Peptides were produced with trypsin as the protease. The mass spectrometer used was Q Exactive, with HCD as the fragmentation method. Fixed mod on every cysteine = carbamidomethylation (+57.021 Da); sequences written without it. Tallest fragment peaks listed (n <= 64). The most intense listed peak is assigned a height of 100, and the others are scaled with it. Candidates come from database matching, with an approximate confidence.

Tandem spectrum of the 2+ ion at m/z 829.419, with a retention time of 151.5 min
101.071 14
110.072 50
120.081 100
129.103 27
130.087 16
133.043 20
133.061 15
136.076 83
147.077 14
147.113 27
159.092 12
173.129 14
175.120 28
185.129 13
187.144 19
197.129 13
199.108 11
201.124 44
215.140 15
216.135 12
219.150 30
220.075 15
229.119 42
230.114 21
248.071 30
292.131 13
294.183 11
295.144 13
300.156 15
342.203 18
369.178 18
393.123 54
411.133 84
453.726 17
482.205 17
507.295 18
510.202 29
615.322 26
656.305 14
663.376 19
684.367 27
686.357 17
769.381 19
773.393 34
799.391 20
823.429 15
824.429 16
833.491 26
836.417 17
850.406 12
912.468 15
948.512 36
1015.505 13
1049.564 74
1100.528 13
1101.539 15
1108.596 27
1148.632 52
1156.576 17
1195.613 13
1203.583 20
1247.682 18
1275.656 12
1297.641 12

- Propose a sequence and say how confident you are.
  CSYVVTN(+0.98)GLGVNVFK
Match probability: 99%
Not ruled out: -

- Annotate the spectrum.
  - 147.113: y1
- 294.183: y2
- 507.295: y4
- 663.376: y6
- 833.491: y8
- 948.512: y9
- 1049.564: y10
- 1148.632: y11
- 248.071: b2
- 411.133: b3
- 510.202: b4
- 129.103: y1-H2O
- 130.087: y1-NH3
- 393.123: b3-H2O
- 133.043: a1
- 220.075: a2
- 482.205: a4
- 173.129: internal-VT-CO
- 201.124: internal-VT
- 120.081: Imm-F
- 136.076: Imm-Y

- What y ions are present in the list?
  y1, y2, y4, y6, y8, y9, y10 and y11.

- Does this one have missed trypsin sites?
  No.